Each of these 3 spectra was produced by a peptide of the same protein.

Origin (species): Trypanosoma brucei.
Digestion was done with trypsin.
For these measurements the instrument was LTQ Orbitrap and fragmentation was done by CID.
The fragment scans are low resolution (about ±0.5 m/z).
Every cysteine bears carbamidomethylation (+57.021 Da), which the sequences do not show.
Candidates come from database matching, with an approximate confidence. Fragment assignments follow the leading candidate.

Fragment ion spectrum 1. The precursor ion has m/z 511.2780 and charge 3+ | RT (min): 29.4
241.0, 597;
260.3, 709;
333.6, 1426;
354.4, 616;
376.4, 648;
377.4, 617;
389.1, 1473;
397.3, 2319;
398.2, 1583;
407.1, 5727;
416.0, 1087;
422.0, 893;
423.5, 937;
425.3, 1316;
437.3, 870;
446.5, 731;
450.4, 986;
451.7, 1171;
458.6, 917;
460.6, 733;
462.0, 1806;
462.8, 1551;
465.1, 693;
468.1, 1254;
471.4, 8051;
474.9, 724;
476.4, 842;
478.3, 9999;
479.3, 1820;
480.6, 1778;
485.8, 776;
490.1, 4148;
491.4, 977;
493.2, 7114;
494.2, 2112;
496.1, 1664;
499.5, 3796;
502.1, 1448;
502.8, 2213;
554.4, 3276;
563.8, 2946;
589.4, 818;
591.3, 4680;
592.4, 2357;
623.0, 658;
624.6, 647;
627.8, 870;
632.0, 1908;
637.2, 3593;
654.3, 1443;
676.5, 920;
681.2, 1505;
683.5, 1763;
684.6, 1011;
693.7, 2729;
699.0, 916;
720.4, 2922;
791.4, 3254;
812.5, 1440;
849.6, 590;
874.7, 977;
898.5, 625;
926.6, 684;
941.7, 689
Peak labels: {"260.3": "y2 +LK", "478.3": "y4 +AM[Oxidation]", "591.3": "y5 +L", "720.4": "y6 +E", "849.6": "y7 +E", "425.3": "y7^2", "490.1": "y8^2 +E", "632.0": "y11^2 +QGV", "554.4": "b5", "683.5": "b6 +E", "812.5": "b7 +E", "941.7": "b8 +E", "471.4": "b8^2", "563.8": "b10^2 +LA", "637.2": "b11^2 +M[Oxidation]", "693.7": "b12^2 +L", "623.0": "y11-H2O^2", "437.3": "b4-H2O", "407.1": "y3 or b7^2", "479.3": "y4 13C", "592.4": "y5 13C", "684.6": "b6 13C"}
Ranking:
- LRQGVEEELAM[Oxidation]LK (very high)

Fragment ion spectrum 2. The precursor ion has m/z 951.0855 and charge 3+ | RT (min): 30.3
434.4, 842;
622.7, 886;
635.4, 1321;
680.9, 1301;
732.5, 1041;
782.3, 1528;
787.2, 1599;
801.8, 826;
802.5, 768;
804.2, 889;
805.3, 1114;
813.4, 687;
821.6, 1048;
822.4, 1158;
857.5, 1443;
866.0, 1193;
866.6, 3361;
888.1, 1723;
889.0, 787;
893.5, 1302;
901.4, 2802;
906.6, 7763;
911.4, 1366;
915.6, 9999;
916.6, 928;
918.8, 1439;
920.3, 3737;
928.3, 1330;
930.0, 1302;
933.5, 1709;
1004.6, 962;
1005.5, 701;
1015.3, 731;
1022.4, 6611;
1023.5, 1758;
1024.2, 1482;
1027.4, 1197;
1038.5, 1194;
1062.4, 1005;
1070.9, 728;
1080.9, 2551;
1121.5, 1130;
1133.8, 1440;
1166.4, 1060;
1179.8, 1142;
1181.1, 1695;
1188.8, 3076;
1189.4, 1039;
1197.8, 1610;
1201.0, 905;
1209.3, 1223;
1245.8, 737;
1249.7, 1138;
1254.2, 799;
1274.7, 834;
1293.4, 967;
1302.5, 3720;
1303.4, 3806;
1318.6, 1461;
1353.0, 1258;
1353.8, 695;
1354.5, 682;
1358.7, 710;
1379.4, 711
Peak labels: {"434.4": "y3 +WTK", "822.4": "y6 +EQM", "1022.4": "y8 +AE", "1121.5": "y9 +V", "1249.7": "y10 +Q", "1027.4": "y17^2", "1133.8": "y19^2 +NV", "1197.8": "y20^2 +Q", "1254.2": "y21^2 +I", "1318.6": "y22^2 +E", "635.4": "b11^2", "801.8": "b14^2 +GEM[Oxidation]", "866.0": "b15^2 +Q", "915.6": "b16^2 +V", "1015.3": "b18^2 +AE", "1302.5": "b22^2", "1353.0": "b23^2 +T", "805.3": "y6-NH3", "933.5": "y7-H2O", "782.3": "b7-NH3", "906.6": "b16-H2O^2", "1070.9": "b19-H2O^2", "1023.5": "y8 13C"}
Ranking:
- TNEIQNVAM[Oxidation]HDGEM[Oxidation]QVAEEQMWTK (very high)

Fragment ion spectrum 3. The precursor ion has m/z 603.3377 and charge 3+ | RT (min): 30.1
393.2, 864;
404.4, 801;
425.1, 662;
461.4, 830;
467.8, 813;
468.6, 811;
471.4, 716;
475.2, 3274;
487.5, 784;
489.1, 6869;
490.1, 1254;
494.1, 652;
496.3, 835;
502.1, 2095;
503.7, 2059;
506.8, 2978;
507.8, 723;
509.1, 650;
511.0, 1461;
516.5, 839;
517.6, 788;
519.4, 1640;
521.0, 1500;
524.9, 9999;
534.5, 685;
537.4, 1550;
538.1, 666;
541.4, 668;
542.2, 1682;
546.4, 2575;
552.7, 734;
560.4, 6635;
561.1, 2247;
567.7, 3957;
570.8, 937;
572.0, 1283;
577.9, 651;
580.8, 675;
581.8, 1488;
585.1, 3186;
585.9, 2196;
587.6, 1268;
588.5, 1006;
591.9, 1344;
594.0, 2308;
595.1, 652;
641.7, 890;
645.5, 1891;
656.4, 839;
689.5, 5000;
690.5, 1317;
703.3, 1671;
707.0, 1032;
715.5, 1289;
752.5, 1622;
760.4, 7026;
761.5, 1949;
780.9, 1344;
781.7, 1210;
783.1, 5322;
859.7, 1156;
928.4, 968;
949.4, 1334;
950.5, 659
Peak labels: {"404.4": "y4", "519.4": "y5 +D", "689.5": "y7 +AV", "760.4": "y8 +A", "859.7": "y9 +V", "715.5": "y14^2", "475.2": "b9^2", "524.9": "b10^2 +V", "560.4": "b11^2 +A", "645.5": "b13^2 +AV", "703.3": "b14^2 +D", "752.5": "b15^2 +V", "780.9": "b16^2 +G", "690.5": "y7 13C", "761.5": "y8 13C"}
Ranking:
- GAHLKAEELVAAVDVGTK (very high)

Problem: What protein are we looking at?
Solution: 73 kDa paraflagellar rod protein (PFRC, Q26789).

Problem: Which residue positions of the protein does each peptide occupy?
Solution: GAHLKAEELVAAVDVGTK (52-69), TNEIQNVAMHDGEMQVAEEQMWTK (197-220), LRQGVEEELAMLK (485-497).

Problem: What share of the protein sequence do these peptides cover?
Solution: Sequence coverage is 9% (55 of 595 residues).